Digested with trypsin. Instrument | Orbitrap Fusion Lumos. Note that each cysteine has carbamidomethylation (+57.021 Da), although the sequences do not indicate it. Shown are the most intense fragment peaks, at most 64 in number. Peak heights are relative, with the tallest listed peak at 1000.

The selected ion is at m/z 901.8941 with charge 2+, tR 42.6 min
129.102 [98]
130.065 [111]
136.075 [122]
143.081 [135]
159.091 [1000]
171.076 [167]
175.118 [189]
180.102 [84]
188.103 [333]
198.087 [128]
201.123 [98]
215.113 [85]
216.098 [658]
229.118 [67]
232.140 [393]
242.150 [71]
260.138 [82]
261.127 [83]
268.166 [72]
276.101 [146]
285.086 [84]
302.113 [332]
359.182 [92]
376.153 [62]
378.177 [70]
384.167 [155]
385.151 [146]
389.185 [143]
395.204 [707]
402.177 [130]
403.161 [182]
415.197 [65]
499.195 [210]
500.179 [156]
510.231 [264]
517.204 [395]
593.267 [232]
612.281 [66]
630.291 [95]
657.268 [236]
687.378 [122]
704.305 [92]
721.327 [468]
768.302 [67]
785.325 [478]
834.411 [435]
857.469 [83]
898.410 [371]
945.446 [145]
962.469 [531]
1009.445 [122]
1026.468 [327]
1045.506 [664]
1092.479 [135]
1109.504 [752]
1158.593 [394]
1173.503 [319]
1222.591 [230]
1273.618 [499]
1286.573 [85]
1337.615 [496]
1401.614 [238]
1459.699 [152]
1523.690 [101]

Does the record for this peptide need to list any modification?
Yes, oxidation on M6 and oxidation on M10.

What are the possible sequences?
NTWDIM[Oxidation]QLQM[Oxidation]DYGR
ID confidence: 0.99

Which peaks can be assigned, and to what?
mz,ion
136.075,imm(Y)
159.091,imm(W)
175.118,y(1)
188.103,a(2)
198.087,b(2)-H2O
201.123,internal DI-CO
215.113,y(2)-NH3
216.098,b(2)
229.118,internal DI
232.140,y(2)
242.150,internal QL
261.127,internal IM[Oxidation]
276.101,internal M[Oxidation]Q
302.113,internal WD
376.153,internal DIM[Oxidation]
378.177,y(3)-NH3
384.167,b(3)-H2O
385.151,b(3)-NH3
389.185,internal IM[Oxidation]Q
395.204,y(3)
402.177,b(3)
403.161,internal TWD
415.197,internal WDI
499.195,b(4)-H2O
500.179,b(4)-NH3
510.231,y(4)
517.204,b(4)
593.267,y(5)-CH4SO
612.281,b(5)-H2O
630.291,b(5)
657.268,y(5)
721.327,y(6)-CH4SO
768.302,y(6)-NH3
785.325,y(6)
834.411,y(7)-CH4SO
898.410,y(7)
962.469,y(8)-CH4SO
1009.445,y(8)-NH3
1026.468,y(8)
1109.504,y(9)-CH4SO
1173.503,y(9)
1222.591,y(10)-CH4SO
1337.615,y(11)-CH4SO
1401.614,y(11)
1523.690,y(12)-CH4SO